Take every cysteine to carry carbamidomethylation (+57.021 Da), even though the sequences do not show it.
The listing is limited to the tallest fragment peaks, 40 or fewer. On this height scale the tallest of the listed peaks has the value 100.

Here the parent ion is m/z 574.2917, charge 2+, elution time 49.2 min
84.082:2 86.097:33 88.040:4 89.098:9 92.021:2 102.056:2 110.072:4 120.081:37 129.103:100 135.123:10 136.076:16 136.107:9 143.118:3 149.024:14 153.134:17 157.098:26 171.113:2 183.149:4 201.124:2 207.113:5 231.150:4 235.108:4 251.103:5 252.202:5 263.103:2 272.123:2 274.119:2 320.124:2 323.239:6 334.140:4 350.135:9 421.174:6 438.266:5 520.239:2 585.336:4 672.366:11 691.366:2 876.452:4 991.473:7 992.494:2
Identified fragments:
88.040  imm D
120.081  imm F
129.103  a2
135.123  y1-H2O
136.107  y1-NH3
143.118  int AV-CO
153.134  y1
157.098  b2
171.113  int AV
207.113  int FS-CO
235.108  int FS
252.202  y2
263.103  int FD
272.123  b3
320.124  int DGF
323.239  y3
334.140  int FDA
350.135  int SFD
421.174  int SFDA
438.266  y4
585.336  y5
672.366  y6
876.452  y8
991.473  y9
Hits:
1) GVDGFSFDAVK(+6) (99%)
Modified residues: a heavy SILAC label on K11
Chemical formula: C46[13C]6H76N12O17
Calculated mass: 1146.5653 Da
Cleavages seen: 8 of 10
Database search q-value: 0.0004
Protein's organism: Mus musculus
Order not shown by the fragments: G1-V2, G4-F5

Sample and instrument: Organism: Mus musculus. Digest: trypsin. Fragmented by HCD.